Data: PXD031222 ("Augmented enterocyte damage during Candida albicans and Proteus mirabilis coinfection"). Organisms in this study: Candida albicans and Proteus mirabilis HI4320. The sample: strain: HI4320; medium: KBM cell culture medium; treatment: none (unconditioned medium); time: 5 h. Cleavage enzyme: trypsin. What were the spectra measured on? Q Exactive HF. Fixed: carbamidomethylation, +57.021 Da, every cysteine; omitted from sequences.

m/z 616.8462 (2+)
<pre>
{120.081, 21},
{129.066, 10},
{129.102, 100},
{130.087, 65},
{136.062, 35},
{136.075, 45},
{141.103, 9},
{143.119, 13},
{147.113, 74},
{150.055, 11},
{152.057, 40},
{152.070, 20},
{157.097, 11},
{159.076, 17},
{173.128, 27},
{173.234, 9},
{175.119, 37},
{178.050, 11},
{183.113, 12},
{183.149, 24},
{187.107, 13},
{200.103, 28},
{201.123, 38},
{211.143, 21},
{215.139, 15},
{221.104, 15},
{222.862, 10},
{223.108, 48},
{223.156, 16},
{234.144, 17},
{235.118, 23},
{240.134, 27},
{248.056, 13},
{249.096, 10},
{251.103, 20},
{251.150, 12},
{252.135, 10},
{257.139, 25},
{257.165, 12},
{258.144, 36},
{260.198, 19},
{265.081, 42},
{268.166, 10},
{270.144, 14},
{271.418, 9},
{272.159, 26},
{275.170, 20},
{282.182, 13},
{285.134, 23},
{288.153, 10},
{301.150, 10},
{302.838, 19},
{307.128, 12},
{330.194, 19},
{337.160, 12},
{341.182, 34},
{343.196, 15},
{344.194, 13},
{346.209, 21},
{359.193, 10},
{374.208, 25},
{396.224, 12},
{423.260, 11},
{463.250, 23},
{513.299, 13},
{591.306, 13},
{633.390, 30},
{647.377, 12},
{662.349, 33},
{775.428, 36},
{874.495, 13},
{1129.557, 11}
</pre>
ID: ASVTVLAQTQSK
Confidence in the match: 0.99
Modifications: none | Formula: C52H93N15O19 | Precursor error: +0.5 ppm | Share of listed intensity explained: 34% | Cleavages seen: 9 of 11 | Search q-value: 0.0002 | Protein match: Penicillin-binding protein (dacB, B4F2A9) | Organism: Proteus mirabilis | Measured neutral mass: 1231.678 Da | Residues the ladder does not order: A1-S2, T9-Q10
Identified fragments: {"147.113": "y1", "234.144": "y2", "463.250": "y4", "591.306": "y5", "662.349": "y6", "775.428": "y7", "874.495": "y8", "159.076": "b2", "258.144": "b3", "359.193": "b4", "129.102": "y1-H2O", "130.087": "y1-NH3", "344.194": "y3-H2O", "240.134": "b3-H2O", "341.182": "b4-H2O", "270.144": "int(SVT-H2O)", "288.153": "int(SVT)", "301.150": "int(AQT)"}